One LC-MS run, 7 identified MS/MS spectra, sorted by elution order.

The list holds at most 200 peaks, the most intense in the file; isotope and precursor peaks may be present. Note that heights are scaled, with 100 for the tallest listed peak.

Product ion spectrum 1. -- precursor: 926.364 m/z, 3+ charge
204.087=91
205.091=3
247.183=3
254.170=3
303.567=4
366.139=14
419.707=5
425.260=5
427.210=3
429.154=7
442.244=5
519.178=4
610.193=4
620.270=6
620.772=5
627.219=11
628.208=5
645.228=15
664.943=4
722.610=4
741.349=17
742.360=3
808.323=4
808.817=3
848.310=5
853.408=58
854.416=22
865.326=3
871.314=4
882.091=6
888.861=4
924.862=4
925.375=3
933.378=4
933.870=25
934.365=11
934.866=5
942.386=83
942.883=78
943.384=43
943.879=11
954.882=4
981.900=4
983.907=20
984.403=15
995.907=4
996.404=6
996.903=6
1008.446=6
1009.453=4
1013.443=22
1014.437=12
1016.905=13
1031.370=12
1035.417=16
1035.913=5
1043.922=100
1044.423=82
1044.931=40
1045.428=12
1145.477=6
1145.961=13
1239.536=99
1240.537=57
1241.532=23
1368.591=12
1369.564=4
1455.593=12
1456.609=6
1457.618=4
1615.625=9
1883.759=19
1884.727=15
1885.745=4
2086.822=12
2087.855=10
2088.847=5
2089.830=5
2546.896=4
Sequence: GPN(HexNAc2Hex3)C(cam)SEPEC(cam)PGNC(cam)HLR isolated at M+1 [high]
Mods: an N-glycan of composition HexNAc2Hex3 on N3, carbamidomethylation on C4, carbamidomethylation on C9 and carbamidomethylation on C13
Molecular formula: C107H170N28O52S3
Intensity explained: 76%
Protein: Tenascin (TNC, P24821)
Fragment annotation: 425.260 [y3] | 853.408 [y7] | 427.210 [y7 2+] | 1013.443 [y8] | 1239.536 [y10] | 620.270 [y10 2+] | 1368.591 [y11] | 1455.593 [y12] | 1615.625 [y13] | 808.323 [y13 2+] | 429.154 [b4] | 645.228 [b6] | 871.314 [b8] | 1031.370 [b9] | 996.404 [y8-NH3] | 627.219 [b6-H2O] | 628.208 [b6-NH3] | 204.087 [ox HexNAc] | 366.139 [ox HexHexNAc] | 942.386 [Y0 2+] | 1043.922 [Y1 2+] | 1145.477 [Y2 2+] | 1883.759 [Y0] | 2086.822 [Y1] | 205.091 [ox HexNAc isotope] | 620.772 [y10 2+ isotope] | 854.416 [y7 isotope] | 942.883 [Y0 2+ isotope] | 943.384 [Y0 2+ 2nd isotope] | 943.879 [Y0 2+ 3rd isotope] | 1044.423 [Y1 2+ isotope] | 1044.931 [Y1 2+ 2nd isotope] | 1045.428 [Y1 2+ 3rd isotope] | 1240.537 [y10 isotope] | 1241.532 [y10 2nd isotope]

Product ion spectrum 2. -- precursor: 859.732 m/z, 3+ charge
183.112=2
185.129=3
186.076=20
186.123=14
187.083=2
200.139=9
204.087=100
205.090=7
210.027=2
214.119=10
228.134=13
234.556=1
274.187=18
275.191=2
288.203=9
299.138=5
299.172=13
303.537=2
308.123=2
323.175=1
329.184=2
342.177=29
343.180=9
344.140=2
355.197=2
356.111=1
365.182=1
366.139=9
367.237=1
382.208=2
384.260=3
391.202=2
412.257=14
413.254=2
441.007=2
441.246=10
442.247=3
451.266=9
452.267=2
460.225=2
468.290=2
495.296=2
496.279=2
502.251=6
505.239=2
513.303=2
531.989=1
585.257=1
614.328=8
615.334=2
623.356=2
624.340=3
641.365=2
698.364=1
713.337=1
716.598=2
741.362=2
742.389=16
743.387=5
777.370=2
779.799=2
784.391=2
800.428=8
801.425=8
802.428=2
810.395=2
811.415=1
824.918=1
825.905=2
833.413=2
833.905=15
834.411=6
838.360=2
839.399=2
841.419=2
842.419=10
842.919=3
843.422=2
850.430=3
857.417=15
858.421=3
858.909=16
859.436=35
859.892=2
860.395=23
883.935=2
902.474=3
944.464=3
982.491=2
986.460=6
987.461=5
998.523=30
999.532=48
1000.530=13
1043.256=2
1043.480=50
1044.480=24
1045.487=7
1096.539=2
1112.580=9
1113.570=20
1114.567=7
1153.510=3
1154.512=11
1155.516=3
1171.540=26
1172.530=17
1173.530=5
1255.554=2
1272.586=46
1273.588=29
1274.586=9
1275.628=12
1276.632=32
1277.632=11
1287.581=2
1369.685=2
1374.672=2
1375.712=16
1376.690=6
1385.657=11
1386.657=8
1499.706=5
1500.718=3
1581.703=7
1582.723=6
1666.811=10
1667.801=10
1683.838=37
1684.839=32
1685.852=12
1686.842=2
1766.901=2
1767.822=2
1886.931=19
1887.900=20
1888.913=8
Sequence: LANLTQGEDQYYLR, glycosylated (about 892 Da of glycan, composition uncertain), taking the precursor as the M+1 isotope peak [high]
Fragment annotation: 288.203 [y2] | 451.266 [y3] | 614.328 [y4] | 742.389 [y5] | 857.417 [y6] | 986.460 [y7] | 1043.480 [y8] | 1171.540 [y9] | 1272.586 [y10] | 1385.657 [y11] | 1499.706 [y12] | 185.129 [b2] | 299.172 [b3] | 412.257 [b4] | 513.303 [b5] | 641.365 [b6] | 839.399 [y6-H2O] | 1154.512 [y9-NH3] | 1255.554 [y10-NH3] | 741.362 [y12-H2O 2+] | 777.370 [y13-NH3 2+] | 495.296 [b5-H2O] | 496.279 [b5-NH3] | 623.356 [b6-H2O] | 624.340 [b6-NH3] | 810.395 [b8-NH3] | 384.260 [a4] | 186.076 [ox HexNAc-H2O] | 204.087 [ox HexNAc] | 366.139 [ox HexHexNAc] | 842.419 [Y0 2+] | 1683.838 [Y0] | 1886.931 [Y1] | 200.139 [NL-CO internal] | 228.134 [NL internal] | 329.184 [NLT internal] | 205.090 [ox HexNAc isotope] | 452.267 [y3 isotope] | 615.334 [y4 isotope] | 743.387 [y5 isotope] | 842.919 [Y0 2+ isotope] | 843.422 [Y0 2+ 2nd isotope] | 858.421 [y6 isotope] | 987.461 [y7 isotope] | 1044.480 [y8 isotope] | 1045.487 [y8 2nd isotope] | 1155.516 [y9-NH3 isotope] | 1273.588 [y10 isotope] | 1274.586 [y10 2nd isotope] | 1386.657 [y11 isotope] | 1500.718 [y12 isotope] | 1684.839 [Y0 isotope] | 1685.852 [Y0 2nd isotope] | 1686.842 [Y0 3rd isotope]

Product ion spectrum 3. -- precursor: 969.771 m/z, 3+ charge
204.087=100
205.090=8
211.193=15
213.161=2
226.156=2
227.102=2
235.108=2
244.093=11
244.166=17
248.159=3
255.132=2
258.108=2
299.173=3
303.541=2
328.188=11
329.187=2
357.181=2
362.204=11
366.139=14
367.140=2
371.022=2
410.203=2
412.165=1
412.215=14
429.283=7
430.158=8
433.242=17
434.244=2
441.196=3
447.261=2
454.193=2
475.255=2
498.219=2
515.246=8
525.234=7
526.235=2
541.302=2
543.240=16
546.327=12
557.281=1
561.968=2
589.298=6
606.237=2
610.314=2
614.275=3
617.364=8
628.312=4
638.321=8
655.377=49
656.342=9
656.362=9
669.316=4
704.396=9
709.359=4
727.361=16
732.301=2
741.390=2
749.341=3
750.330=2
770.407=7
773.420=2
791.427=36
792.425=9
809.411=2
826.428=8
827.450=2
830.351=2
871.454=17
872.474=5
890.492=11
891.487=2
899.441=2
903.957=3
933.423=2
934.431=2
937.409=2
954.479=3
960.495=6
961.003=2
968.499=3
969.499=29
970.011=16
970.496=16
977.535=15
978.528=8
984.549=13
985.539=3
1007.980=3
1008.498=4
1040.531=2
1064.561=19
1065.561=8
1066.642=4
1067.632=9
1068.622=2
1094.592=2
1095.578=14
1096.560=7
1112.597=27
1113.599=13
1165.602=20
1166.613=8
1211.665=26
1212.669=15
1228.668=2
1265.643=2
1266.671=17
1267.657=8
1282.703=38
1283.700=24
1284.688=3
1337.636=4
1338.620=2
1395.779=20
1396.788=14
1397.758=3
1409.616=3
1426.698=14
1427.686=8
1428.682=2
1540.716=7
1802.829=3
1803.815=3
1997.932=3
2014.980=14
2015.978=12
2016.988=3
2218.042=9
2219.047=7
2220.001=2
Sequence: VIDFN(HexNAc2Hex3)C(cam)TTSSVSSALANTK [high]
Mods: an N-glycan of composition HexNAc2Hex3 on N5 and carbamidomethylation on C6
Molecular formula: C118H195N25O57S
Intensity explained: 40%
Protein: Histidine-rich glycoprotein (HRG, P04196)
Fragment annotation: 248.159 [y2] | 362.204 [y3] | 433.242 [y4] | 546.327 [y5] | 617.364 [y6] | 704.396 [y7] | 791.427 [y8] | 890.492 [y9] | 977.535 [y10] | 1064.561 [y11] | 1165.602 [y12] | 1266.671 [y13] | 1426.698 [y14] | 1540.716 [y15] | 1802.829 [y17] | 213.161 [b2] | 328.188 [b3] | 589.298 [b5] | 749.341 [b6] | 773.420 [y8-H2O] | 872.474 [y9-H2O] | 960.495 [y10-NH3] | 732.301 [b6-NH3] | 933.423 [b8-H2O] | 204.087 [ox HexNAc] | 366.139 [ox HexHexNAc] | 1007.980 [Y0 2+] | 2014.980 [Y0] | 2218.042 [Y1] | 299.173 [LAN internal] | 205.090 [ox HexNAc isotope] | 367.140 [ox HexHexNAc isotope] | 434.244 [y4 isotope] | 792.425 [y8 isotope] | 934.431 [b8-H2O isotope] | 1065.561 [y11 isotope] | 1166.613 [y12 isotope] | 2015.978 [Y0 isotope] | 2016.988 [Y0 2nd isotope] | 2219.047 [Y1 isotope]

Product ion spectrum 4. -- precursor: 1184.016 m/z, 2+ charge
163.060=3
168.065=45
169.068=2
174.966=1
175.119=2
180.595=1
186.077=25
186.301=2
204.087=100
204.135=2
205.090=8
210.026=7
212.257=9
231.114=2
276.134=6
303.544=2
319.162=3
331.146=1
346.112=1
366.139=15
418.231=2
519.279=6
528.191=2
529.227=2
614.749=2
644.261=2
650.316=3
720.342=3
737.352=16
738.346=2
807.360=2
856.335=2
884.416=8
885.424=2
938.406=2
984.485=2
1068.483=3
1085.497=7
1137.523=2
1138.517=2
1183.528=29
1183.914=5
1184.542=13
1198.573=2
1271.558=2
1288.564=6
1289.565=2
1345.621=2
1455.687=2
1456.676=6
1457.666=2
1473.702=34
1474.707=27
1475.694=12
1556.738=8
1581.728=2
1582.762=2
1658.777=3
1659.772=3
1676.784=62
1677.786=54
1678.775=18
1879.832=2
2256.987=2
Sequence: GAFISN(HexNAc2Hex3)FSMTVDGK isolated at M+1 [high]
Mods: an N-glycan of composition HexNAc2Hex3 on N6
Molecular formula: C99H156N18O46S
Intensity explained: 76%
Protein: Inter-alpha-trypsin inhibitor heavy chain H2 (ITIH2, P19823)
Fragment annotation: 204.135 [y2] | 319.162 [y3] | 418.231 [y4] | 519.279 [y5] | 650.316 [y6] | 884.416 [y8] | 1085.497 [y10] | 1198.573 [y11] | 276.134 [b3] | 737.352 [b7] | 1068.483 [y10-NH3] | 720.342 [b7-NH3] | 807.360 [b8-NH3] | 938.406 [b9-NH3] | 1137.523 [b11-H2O] | 1138.517 [b11-NH3] | 168.065 [ox HexNAc-2H2O] | 186.077 [ox HexNAc-H2O] | 204.087 [ox HexNAc] | 366.139 [ox HexHexNAc] | 528.191 [ox Hex2HexNAc] | 1473.702 [Y0] | 1676.784 [Y1] | 1879.832 [Y2] | 169.068 [ox HexNAc-2H2O isotope] | 205.090 [ox HexNAc isotope] | 885.424 [y8 isotope] | 1474.707 [Y0 isotope] | 1677.786 [Y1 isotope] | 1678.775 [Y1 2nd isotope]

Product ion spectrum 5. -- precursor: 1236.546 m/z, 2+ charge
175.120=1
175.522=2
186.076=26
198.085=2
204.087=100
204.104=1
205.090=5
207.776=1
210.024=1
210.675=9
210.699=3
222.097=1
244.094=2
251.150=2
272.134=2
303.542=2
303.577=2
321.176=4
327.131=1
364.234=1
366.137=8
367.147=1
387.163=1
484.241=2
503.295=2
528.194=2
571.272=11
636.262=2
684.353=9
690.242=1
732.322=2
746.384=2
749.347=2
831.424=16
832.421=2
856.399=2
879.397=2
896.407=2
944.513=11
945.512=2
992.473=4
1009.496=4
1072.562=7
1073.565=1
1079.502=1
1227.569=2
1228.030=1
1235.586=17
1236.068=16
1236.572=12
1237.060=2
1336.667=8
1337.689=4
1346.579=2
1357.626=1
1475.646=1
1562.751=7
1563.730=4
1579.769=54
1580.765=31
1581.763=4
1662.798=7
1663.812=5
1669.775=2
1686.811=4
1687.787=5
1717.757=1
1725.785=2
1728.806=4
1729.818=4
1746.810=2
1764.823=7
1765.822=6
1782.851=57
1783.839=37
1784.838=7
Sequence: N(HexNAc2Hex3)ETYQLFLSYSSK [high]
Mods: an N-glycan of composition HexNAc2Hex3 on N1
Molecular formula: C106H162N18O49
Intensity explained: 73%
Protein: Complement component C9 (C9, P02748)
Fragment annotation: 321.176 [y3] | 484.241 [y4] | 571.272 [y5] | 684.353 [y6] | 831.424 [y7] | 944.513 [y8] | 1072.562 [y9] | 1336.667 [y11] | 244.094 [b2] | 636.262 [b5] | 749.347 [b6] | 896.407 [b7] | 1009.496 [b8] | 327.131 [b3-H2O] | 732.322 [b6-NH3] | 879.397 [b7-NH3] | 992.473 [b8-NH3] | 1079.502 [b9-NH3] | 186.076 [ox HexNAc-H2O] | 204.087 [ox HexNAc] | 366.137 [ox HexHexNAc] | 528.194 [ox Hex2HexNAc] | 1579.769 [Y0] | 1782.851 [Y1] | 205.090 [ox HexNAc isotope] | 832.421 [y7 isotope] | 945.512 [y8 isotope] | 1073.565 [y9 isotope] | 1580.765 [Y0 isotope] | 1581.763 [Y0 2nd isotope] | 1783.839 [Y1 isotope] | 1784.838 [Y1 2nd isotope]

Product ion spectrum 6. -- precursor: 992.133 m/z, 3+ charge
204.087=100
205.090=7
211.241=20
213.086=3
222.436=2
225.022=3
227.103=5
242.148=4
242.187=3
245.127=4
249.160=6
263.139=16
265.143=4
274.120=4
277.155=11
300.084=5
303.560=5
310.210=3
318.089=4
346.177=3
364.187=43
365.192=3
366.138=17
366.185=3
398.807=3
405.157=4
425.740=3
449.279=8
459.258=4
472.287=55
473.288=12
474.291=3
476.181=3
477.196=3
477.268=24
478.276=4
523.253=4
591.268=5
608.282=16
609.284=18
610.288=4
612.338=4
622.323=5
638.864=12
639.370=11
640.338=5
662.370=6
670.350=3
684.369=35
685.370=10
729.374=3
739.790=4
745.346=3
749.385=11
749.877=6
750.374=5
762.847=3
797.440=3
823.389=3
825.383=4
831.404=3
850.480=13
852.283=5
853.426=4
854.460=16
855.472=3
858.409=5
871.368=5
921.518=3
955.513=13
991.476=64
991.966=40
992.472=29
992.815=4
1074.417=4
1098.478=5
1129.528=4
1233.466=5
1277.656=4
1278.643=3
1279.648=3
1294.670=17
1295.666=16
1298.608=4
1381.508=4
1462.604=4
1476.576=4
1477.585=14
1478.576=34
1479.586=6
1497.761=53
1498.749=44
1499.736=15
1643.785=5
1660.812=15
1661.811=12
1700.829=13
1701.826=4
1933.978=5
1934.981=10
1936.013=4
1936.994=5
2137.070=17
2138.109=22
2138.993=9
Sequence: TVYLYPNQTGLPDPLSR carrying about 1038 Da of N-glycan of unsettled composition, taking the precursor as the M+2 isotope peak [high]
Fragment annotation: 472.287 [y4] | 684.369 [y6] | 797.440 [y7] | 854.460 [y8] | 955.513 [y9] | 1294.670 [y12] | 729.374 [y13 2+] | 364.187 [b3] | 477.268 [b4] | 640.338 [b5] | 245.127 [y2-NH3] | 1277.656 [y12-NH3] | 346.177 [b3-H2O] | 459.258 [b4-H2O] | 622.323 [b5-H2O] | 612.338 [a5] | 204.087 [ox HexNAc] | 366.138 [ox HexHexNAc] | 1933.978 [Y0] | 2137.070 [Y1] | 213.086 [PD internal] | 249.160 [YL-CO internal] | 263.139 [VY internal] | 277.155 [YL internal] | 205.090 [ox HexNAc isotope] | 365.192 [b3 isotope] | 473.288 [y4 isotope] | 474.291 [y4 2nd isotope] | 478.276 [b4 isotope] | 685.370 [y6 isotope] | 1295.666 [y12 isotope] | 1934.981 [Y0 isotope]

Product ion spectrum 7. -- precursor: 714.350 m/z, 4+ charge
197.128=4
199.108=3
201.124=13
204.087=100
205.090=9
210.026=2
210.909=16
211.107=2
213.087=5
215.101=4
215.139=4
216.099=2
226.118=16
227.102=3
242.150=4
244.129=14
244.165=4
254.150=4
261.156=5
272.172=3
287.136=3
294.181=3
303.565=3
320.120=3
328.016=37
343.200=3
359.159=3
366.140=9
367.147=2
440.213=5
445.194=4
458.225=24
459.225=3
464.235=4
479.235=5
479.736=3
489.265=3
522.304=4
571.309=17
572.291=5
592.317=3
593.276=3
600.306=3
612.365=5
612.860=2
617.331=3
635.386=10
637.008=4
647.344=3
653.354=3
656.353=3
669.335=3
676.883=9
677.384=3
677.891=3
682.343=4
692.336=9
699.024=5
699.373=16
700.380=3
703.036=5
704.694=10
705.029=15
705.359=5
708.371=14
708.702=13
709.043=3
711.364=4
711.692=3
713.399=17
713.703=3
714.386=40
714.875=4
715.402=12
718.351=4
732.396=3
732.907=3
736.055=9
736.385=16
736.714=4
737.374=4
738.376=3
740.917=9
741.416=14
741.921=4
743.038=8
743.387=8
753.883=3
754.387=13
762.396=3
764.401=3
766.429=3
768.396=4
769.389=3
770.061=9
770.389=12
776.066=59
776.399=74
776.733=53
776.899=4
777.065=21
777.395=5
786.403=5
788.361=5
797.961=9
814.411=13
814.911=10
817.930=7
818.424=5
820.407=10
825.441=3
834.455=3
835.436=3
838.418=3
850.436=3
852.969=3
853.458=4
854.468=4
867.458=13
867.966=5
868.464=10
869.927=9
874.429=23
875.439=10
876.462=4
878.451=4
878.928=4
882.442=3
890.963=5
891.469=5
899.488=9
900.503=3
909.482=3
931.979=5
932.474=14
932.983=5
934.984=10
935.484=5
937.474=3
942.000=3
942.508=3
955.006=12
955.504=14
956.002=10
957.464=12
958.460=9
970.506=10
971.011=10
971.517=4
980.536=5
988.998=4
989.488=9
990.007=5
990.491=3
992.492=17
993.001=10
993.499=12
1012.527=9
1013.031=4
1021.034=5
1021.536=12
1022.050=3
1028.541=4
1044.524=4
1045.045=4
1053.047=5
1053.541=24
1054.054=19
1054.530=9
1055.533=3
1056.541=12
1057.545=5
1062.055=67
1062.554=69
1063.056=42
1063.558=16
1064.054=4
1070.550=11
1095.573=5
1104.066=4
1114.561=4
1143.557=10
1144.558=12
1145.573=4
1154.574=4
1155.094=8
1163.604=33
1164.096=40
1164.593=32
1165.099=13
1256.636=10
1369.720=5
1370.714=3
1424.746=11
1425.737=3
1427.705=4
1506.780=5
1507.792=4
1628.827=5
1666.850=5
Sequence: VDKDLQSLEDILHQVEN(HexNAc2Hex2)K isolated at M+1 [high]
Mods: an N-glycan of composition HexNAc2Hex2 on N17
Molecular formula: C119H197N27O53
Intensity explained: 54%
Protein: Fibrinogen gamma chain (FGG, P02679)
Fragment annotation: 261.156 [y2] | 754.387 [y6] | 867.458 [y7] | 980.536 [y8] | 1095.573 [y9] | 1424.746 [y12] | 890.963 [y15 2+] | 955.006 [y16 2+] | 637.008 [y16 3+] | 1012.527 [y17 2+] | 215.101 [b2] | 458.225 [b4] | 571.309 [b5] | 699.373 [b6] | 786.403 [b7] | 899.488 [b8] | 1028.541 [b9] | 1143.557 [b10] | 572.291 [b10 2+] | 1256.636 [b11] | 1369.720 [b12] | 1506.780 [b13] | 817.930 [b14 2+] | 931.979 [b16 2+] | 988.998 [b17 2+] | 244.129 [y2-NH3] | 736.385 [y6-H2O] | 440.213 [b4-H2O] | 682.343 [b6-NH3] | 768.396 [b7-H2O] | 204.087 [ox HexNAc] | 366.140 [ox HexHexNAc] | 708.371 [Y0 3+] | 776.066 [Y1 3+] | 1062.055 [Y0 2+] | 1163.604 [Y1 2+] | 201.124 [SL internal] | 216.099 [QS internal] | 242.150 [LQ internal] | 359.159 [DKD internal] | 445.194 [SLED internal] | 205.090 [ox HexNAc isotope] | 367.147 [ox HexHexNAc isotope] | 459.225 [b4 isotope] | 700.380 [b6 isotope] | 708.702 [Y0 3+ isotope] | 709.043 [Y0 3+ 2nd isotope] | 776.399 [Y1 3+ isotope] | 776.733 [Y1 3+ 2nd isotope] | 777.065 [Y1 3+ 3rd isotope] | 818.424 [b14 2+ isotope] | 868.464 [y7 isotope] | 891.469 [y15 2+ isotope] | 932.474 [b16 2+ isotope] | 932.983 [b16 2+ 2nd isotope] | 955.504 [y16 2+ isotope] | 956.002 [y16 2+ 2nd isotope] | 1013.031 [y17 2+ isotope] | 1062.554 [Y0 2+ isotope] | 1063.056 [Y0 2+ 2nd isotope] | 1063.558 [Y0 2+ 3rd isotope] | 1144.558 [b10 isotope] | 1164.096 [Y1 2+ isotope] | 1164.593 [Y1 2+ 2nd isotope] | 1165.099 [Y1 2+ 3rd isotope] | 1370.714 [b12 isotope] | 1425.737 [y12 isotope] | 1507.792 [b13 isotope]

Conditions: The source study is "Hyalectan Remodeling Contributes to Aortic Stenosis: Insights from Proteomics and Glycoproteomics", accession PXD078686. Taxon: Homo sapiens. The sample: material: aortic valve leaflet; extract: 4 M guanidine hydrochloride extract (core matrisome), deglycosylated. enzyme=trypsin. Acquisition details: instrument Q Exactive HF, fragmentation HCD.